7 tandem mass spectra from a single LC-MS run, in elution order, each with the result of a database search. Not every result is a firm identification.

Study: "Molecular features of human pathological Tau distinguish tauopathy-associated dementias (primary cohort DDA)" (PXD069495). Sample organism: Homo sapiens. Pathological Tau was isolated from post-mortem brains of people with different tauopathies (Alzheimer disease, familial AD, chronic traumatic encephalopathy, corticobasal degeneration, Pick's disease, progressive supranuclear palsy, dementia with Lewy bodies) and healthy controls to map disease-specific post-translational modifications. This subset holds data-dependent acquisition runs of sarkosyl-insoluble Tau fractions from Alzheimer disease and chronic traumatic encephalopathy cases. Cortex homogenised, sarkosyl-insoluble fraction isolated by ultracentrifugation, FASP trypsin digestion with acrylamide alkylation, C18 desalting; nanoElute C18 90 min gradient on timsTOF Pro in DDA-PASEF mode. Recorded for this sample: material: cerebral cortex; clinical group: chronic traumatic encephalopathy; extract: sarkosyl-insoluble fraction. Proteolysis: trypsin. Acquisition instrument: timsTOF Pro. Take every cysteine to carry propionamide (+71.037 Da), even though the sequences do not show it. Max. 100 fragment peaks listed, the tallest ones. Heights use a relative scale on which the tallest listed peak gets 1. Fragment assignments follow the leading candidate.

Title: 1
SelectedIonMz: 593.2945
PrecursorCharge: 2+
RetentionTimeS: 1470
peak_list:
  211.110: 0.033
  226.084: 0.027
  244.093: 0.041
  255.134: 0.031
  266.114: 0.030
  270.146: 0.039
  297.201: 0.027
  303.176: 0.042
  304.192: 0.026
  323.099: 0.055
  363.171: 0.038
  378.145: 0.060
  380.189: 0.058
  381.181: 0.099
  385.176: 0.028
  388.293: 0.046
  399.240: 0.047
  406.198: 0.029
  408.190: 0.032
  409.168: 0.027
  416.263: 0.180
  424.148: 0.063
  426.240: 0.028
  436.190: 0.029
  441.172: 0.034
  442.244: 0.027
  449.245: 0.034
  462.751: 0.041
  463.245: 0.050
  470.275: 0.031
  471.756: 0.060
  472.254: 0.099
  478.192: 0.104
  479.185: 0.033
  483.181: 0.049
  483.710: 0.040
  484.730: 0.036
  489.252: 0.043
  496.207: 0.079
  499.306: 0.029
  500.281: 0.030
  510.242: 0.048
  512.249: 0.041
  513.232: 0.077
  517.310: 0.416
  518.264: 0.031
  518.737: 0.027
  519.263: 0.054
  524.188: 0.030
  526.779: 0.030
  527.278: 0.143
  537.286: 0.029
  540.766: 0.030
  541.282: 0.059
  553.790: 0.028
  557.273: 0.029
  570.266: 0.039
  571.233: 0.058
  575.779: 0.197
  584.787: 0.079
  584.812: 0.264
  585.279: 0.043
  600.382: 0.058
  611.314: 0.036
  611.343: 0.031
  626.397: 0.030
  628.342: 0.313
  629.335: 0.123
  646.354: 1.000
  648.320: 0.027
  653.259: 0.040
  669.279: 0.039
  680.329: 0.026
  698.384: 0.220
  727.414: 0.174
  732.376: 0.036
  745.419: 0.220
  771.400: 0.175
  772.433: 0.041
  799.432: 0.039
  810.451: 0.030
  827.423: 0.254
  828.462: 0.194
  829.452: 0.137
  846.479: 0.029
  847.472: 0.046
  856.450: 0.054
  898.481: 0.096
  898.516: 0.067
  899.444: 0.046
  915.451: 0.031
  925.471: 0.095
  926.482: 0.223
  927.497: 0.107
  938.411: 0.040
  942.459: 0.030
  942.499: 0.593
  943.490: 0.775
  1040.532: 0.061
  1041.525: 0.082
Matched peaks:
303.176 y2
416.263 y3
517.310 y4
646.354 y5
745.419 y6
828.462 y7
942.499 y8
471.756 y8²⁺
244.093 b2
441.172 b4
669.279 b6
399.240 y3-NH3
499.306 y4-H2O
500.281 y4-NH3
628.342 y5-H2O
629.335 y5-NH3
727.414 y6-H2O
810.451 y7-H2O
925.471 y8-NH3
462.751 y8-H2O²⁺
463.245 y8-NH3²⁺
526.779 y9-H2O²⁺
527.278 y9-NH3²⁺
226.084 b2-H2O
424.148 b4-NH3
584.787 prec-NH3²⁺
Peptide call: DQNT[-18.0106]VETLQR
Confidence in the match: highly likely, 90%
Modifications: dehydration on T4; Monoisotopic mass: 1184.5786 Da; Intensity explained: 44%; Stretches of unproven order: D1-Q2, Q9-R10

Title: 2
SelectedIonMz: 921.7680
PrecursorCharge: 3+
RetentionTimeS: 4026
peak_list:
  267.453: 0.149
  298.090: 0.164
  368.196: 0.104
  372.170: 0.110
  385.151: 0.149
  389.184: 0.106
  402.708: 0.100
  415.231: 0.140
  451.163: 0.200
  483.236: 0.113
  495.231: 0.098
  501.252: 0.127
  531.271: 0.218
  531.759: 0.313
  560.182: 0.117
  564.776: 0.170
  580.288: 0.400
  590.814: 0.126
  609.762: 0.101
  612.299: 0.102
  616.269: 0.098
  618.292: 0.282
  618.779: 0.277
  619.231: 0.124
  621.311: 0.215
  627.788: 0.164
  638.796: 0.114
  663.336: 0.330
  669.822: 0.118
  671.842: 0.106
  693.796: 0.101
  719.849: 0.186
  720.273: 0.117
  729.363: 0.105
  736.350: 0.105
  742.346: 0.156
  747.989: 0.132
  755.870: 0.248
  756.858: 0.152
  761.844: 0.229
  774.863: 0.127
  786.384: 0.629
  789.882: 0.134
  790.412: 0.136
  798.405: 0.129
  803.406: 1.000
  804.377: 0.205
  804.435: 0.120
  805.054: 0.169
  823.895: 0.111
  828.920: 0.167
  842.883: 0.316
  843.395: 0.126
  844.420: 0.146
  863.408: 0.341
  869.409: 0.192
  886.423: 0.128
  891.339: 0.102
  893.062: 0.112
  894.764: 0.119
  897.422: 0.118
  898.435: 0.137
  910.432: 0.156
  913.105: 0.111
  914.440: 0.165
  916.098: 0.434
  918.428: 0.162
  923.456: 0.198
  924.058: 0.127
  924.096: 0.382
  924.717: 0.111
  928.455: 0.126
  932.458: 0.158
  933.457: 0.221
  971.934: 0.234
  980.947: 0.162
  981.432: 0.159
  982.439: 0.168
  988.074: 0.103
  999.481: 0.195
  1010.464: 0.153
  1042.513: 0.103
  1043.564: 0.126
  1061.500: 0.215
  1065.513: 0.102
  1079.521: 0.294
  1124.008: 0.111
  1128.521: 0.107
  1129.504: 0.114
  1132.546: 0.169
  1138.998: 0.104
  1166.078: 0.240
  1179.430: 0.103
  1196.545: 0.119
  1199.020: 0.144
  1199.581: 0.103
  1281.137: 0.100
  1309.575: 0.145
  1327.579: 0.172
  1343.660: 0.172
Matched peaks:
803.406 y7
932.458 y8
1079.521 y9
761.844 y13²⁺
918.428 y16²⁺
1196.545 y21²⁺
372.170 b3
742.346 b6
928.455 b8
999.481 b9
1128.521 b10
564.776 b10²⁺
621.311 b11²⁺
671.842 b12²⁺
755.870 b14²⁺
842.883 b15²⁺
980.947 b17²⁺
618.292 y5-NH3
786.384 y7-NH3
914.440 y8-H2O
1061.500 y9-H2O
531.759 y9-NH3²⁺
618.779 y10-NH3²⁺
886.423 y16-CH4SO²⁺
910.432 b8-H2O
612.299 b11-H2O²⁺
971.934 b17-H2O²⁺
916.098 prec-NH3³⁺
451.163 internal CFE
Peptide call: AYHEQLSVAEITN[-17.0265]ACFEPANQM[+15.9949]VK
Confidence in the match: less likely, 35%
Not ruled out: something unlisted (more likely than not, 65%)

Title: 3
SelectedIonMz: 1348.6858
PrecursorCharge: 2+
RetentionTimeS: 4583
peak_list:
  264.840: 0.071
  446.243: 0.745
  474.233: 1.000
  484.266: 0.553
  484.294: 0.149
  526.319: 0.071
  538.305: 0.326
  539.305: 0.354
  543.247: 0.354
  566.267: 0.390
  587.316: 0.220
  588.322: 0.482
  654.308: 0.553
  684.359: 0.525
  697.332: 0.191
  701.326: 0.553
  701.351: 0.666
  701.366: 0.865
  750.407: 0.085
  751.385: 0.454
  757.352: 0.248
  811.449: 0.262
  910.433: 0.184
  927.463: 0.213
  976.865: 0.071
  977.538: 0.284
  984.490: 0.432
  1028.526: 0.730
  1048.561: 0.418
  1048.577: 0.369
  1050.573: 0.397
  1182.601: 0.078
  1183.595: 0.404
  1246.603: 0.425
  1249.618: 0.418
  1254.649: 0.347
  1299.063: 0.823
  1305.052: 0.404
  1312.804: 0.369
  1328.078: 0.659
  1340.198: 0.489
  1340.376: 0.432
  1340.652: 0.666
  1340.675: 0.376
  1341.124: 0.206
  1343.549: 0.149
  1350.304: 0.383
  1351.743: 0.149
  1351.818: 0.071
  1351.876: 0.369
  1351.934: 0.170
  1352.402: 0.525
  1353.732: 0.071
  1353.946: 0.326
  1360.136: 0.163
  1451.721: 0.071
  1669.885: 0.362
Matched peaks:
539.305 y4
750.407 y6
977.538 y8
1048.561 y9
1351.743 y12
1249.618 y22²⁺
474.233 b4
587.316 b5
701.366 b6
927.463 b8
1028.526 b9
1182.601 b11
910.433 b8-NH3
446.243 a4
1340.198 prec-NH3²⁺
Peptide call: PTQFINPETPGYVGFANLPNQVHR
Confidence in the match: highly likely, 90%
Modifications: none; Monoisotopic mass: 2695.3507 Da; Intensity explained: 30%; Stretches of unproven order: P1-T2, Q3-F4, P7-E8, P10-G11, V13-F15, N17-L18, P19-N20, Q21-R24

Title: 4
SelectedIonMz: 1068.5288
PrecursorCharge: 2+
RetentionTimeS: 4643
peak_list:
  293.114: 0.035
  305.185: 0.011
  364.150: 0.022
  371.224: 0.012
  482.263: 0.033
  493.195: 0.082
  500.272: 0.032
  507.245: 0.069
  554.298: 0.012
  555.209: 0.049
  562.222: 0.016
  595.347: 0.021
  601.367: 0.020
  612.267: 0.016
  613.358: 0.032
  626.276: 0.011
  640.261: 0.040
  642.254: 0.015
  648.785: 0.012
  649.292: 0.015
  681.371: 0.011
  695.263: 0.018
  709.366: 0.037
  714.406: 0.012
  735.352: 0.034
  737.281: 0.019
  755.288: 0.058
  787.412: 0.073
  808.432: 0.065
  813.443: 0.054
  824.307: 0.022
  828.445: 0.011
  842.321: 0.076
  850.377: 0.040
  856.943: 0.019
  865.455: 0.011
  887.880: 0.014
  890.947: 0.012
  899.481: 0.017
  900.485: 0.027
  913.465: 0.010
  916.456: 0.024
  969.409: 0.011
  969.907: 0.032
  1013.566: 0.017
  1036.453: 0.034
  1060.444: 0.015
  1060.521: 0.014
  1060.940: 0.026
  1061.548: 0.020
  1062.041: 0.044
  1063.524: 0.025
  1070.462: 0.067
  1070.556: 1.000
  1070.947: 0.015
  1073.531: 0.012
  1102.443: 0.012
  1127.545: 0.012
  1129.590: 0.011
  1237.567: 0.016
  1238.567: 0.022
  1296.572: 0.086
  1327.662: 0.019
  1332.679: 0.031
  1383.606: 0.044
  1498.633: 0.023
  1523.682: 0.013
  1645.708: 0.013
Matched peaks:
787.412 y7
916.456 y8
1063.524 y9
1237.567 y10
1523.682 y13
371.224 b4
500.272 b5
613.358 b6
714.406 b7
828.445 b8
899.481 b9
1073.531 b10
482.263 b5-H2O
595.347 b6-H2O
1238.567 y10+i
Peptide call: LSVAEITNACFEPANQMVK
Confidence in the match: highly likely, 90%
Modifications: only the fixed ones; Monoisotopic mass: 2135.0391 Da; Intensity explained: 12%; Stretches of unproven order: L1-A4, P13-K19

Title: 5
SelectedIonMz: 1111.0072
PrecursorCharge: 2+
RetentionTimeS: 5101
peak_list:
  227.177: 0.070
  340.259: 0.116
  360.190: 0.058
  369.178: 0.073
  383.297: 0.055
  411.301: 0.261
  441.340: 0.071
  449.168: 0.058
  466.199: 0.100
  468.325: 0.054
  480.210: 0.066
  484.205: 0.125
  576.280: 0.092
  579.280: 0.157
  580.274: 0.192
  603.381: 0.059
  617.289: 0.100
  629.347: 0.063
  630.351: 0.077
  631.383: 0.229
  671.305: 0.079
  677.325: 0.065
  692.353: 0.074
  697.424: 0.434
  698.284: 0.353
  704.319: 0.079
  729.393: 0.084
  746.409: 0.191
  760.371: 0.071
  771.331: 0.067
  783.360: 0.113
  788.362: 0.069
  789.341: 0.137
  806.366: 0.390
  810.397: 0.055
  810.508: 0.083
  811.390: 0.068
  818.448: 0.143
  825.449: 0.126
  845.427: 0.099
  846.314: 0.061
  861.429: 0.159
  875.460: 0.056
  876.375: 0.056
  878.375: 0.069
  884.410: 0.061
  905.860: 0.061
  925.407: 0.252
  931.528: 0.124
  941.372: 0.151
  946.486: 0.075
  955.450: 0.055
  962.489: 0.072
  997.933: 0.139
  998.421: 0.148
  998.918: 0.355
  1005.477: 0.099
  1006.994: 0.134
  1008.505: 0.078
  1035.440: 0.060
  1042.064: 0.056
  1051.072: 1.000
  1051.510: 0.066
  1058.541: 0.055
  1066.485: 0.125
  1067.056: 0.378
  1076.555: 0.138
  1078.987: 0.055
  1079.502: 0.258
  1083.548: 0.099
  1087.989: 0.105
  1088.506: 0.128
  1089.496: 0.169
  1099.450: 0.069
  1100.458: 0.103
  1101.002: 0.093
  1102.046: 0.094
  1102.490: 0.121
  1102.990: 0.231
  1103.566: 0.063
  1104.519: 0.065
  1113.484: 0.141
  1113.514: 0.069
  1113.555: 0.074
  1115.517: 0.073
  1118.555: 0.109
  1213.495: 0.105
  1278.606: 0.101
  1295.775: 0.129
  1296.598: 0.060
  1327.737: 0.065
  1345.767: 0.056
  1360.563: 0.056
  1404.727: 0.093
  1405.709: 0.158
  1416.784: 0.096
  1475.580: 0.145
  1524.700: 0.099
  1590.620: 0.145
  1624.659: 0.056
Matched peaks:
480.210 y4
698.284 y5
925.407 y7
1099.450 y8
1213.495 y9
1360.563 y10
1475.580 y11
1590.620 y12
905.860 y14²⁺
941.372 y15²⁺
997.933 y16²⁺
227.177 b2
340.259 b3
411.301 b4
468.325 b5
631.383 b6
746.409 b7
861.429 b8
1008.505 b9
1296.598 b11
1104.519 b10-H2O
1278.606 b11-H2O
1102.490 prec-NH3²⁺
1102.990 prec-NH3²⁺+i
Peptide call: LLLAGYDDFNCNIW[+31.9898]DAM[+15.9949]K
Confidence in the match: highly likely, 90%
Modifications: dioxidation on W14 and oxidation on M17; Monoisotopic mass: 2219.9867 Da; Intensity explained: 26%; Stretches of unproven order: N12-I13, D15-K18

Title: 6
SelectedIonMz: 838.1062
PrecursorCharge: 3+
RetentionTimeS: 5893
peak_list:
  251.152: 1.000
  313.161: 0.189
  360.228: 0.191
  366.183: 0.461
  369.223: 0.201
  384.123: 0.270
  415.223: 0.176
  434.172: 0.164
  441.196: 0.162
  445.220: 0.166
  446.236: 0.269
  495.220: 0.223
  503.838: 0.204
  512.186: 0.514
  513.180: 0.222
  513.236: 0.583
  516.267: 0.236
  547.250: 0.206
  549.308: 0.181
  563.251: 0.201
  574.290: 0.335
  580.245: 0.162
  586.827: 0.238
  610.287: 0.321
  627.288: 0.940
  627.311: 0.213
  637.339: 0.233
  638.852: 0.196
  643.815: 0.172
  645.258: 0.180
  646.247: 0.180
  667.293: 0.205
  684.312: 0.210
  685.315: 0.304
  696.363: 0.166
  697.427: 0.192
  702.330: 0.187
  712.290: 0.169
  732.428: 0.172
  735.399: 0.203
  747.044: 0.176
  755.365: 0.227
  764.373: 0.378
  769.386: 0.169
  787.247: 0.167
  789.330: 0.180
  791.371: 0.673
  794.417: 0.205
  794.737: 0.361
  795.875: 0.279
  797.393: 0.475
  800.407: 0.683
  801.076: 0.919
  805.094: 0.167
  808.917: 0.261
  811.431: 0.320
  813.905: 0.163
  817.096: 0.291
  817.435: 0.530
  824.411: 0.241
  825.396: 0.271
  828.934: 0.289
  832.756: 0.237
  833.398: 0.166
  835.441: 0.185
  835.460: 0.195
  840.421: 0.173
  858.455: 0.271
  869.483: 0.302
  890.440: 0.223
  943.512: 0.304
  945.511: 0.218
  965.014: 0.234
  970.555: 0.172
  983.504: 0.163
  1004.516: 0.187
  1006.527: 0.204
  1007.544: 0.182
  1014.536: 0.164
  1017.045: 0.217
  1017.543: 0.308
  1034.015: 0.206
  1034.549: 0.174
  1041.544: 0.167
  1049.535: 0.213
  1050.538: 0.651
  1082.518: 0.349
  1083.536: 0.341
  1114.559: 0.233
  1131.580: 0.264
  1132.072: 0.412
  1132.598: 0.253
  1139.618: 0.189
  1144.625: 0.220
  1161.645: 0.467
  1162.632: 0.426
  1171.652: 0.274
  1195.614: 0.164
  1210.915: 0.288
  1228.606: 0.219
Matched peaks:
732.428 y7
869.483 y8
808.917 y15²⁺
858.455 y16²⁺
943.512 y18²⁺
1017.045 y19²⁺
1131.580 y21²⁺
251.152 b2
366.183 b3
627.288 b5
684.312 b6
797.393 b7
1082.518 b10
1195.614 b11
735.399 y14-H2O²⁺
800.407 y15-NH3²⁺
667.293 b6-NH3
764.373 b14-NH3²⁺
813.905 b15-NH3²⁺
1017.543 y19²⁺+i
1132.072 y21²⁺+i
Peptide call: IHDNFGIVEGLM[+15.9949]TTVHAITATQK
Confidence in the match: almost certain, 99%
Modifications: oxidation on M12; Monoisotopic mass: 2511.2792 Da; Intensity explained: 28%; Stretches of unproven order: I1-H2, E9-G10, M12-V15, A17-K23

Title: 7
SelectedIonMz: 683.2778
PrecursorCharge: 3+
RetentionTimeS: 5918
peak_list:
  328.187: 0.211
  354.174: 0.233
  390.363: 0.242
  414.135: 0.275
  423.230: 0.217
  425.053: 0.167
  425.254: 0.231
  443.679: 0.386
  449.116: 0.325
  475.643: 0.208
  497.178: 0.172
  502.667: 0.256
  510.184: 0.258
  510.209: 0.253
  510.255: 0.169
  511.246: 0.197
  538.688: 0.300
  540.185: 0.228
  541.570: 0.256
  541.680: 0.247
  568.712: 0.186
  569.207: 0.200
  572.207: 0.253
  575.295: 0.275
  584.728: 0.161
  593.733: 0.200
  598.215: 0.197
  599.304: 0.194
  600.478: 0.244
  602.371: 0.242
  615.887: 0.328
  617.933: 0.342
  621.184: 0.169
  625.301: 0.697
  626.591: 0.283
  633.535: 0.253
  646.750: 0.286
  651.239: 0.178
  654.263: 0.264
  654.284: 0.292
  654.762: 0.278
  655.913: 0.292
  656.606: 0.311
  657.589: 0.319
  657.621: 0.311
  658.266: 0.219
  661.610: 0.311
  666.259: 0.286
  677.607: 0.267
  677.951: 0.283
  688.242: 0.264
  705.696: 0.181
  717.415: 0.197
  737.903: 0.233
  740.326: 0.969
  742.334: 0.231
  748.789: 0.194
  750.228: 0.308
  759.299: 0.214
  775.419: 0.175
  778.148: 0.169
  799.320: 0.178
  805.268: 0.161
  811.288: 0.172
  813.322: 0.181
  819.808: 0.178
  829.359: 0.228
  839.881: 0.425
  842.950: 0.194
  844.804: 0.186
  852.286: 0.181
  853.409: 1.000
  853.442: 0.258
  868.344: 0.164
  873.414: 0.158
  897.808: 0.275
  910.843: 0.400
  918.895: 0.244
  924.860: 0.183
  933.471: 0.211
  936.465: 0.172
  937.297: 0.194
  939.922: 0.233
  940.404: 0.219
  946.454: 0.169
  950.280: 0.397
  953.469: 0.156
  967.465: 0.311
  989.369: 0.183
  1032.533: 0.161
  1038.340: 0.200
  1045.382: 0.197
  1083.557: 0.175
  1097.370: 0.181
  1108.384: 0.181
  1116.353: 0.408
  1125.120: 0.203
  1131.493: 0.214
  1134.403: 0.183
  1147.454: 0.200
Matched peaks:
423.230 y3
625.301 y5
740.326 y6
853.409 y7
910.843 y15²⁺
750.228 b6
950.280 b8-H2O
677.607 prec-NH3³⁺
Peptide call: NLDPEQMSQVLDAMFEK and an iron(III) ion in place of three protons (+52.911 Da), position not fixed by the fragments
Confidence in the match: about even, 40%
Not ruled out: something unlisted (about even, 60%)